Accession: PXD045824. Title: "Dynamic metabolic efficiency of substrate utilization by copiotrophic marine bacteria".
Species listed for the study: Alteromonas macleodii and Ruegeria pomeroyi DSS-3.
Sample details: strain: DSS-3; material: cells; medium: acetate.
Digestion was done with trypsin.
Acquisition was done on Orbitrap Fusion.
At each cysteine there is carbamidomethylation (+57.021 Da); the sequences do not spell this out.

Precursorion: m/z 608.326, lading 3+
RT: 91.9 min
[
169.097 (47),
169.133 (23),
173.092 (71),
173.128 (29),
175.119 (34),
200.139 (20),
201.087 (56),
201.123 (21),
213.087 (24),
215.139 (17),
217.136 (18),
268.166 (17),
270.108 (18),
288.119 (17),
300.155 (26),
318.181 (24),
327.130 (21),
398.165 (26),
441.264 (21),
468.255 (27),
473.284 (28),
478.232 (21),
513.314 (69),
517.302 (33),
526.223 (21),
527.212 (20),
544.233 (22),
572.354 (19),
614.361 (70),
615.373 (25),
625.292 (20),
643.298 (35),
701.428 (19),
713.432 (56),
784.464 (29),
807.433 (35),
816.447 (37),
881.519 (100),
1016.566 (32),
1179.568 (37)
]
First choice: QGSAAEVLADPAVTPLGAR (90%)
Backbone bonds with an ion: 8 of 18
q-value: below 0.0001
From protein: Molybdate ABC transporter, ATP-binding protein (modC, Q5LVK4)
Residues: 213-231
Species: Ruegeria pomeroyi
Order taken from the database: Q1-E6, L8-D10, P15-A18
Peak identities: 169.097 is int. PA, 173.092 is int. AE-CO, 173.128 is int. VT-CO, 175.119 is y1+, 201.087 is int. AE, 201.123 is int. VT, 213.087 is int. DP, 268.166 is int. PAV, 300.155 is int. AEV, 327.130 is b4-NH3+, 398.165 is b5-NH3+, 441.264 is y9++, 513.314 is y5+, 526.223 is b6-H2O+, 527.212 is b6-NH3+, 544.233 is b6+, 614.361 is y6+, 625.292 is b7-H2O+, 643.298 is b7+, 713.432 is y7+, 784.464 is y8+, 881.519 is y9+